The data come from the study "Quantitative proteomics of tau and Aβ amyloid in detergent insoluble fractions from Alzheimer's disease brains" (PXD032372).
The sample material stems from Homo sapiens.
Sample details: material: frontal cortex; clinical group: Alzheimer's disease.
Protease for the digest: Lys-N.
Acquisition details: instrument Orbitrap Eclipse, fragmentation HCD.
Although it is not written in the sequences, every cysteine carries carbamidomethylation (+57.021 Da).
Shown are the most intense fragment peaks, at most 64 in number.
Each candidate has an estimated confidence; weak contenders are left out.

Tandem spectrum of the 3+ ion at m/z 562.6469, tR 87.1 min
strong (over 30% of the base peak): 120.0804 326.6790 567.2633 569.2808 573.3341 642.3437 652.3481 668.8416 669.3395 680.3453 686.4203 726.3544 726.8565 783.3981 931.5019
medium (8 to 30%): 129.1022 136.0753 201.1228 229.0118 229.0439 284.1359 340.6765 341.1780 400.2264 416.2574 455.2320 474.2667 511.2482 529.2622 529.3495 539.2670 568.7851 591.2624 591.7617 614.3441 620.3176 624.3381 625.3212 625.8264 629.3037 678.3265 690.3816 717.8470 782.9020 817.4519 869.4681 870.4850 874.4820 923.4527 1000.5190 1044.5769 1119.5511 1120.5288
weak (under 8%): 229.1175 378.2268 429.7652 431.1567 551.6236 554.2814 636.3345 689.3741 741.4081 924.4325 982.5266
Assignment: KTDPSILGGMIVRIGE
Reliability: very high, 99%
Chemical formula: C73H128N20O23S | Share of listed intensity explained: 30% | Backbone bonds with an ion: 8 of 15 | Protein match: ATP synthase peripheral stalk subunit OSCP, mitochondrial (ATP5PO, P48047) | Position in protein: 176-191 | Neutral mass: 1684.919 Da | Residues whose order the peaks leave open: K1-S5, R13-E16
Peak assignments:
  474.2667 y4
  573.3341 y5
  686.4203 y6
  817.4519 y7
  874.4820 y8
  931.5019 y9
  1044.5769 y10
  529.2622 b5
  642.3437 b6
  869.4681 b9
  1000.5190 b10
  400.2264 y7-H2O 2+
  614.3441 y12-NH3 2+
  511.2482 b5-H2O
  624.3381 b6-H2O
  625.3212 b6-NH3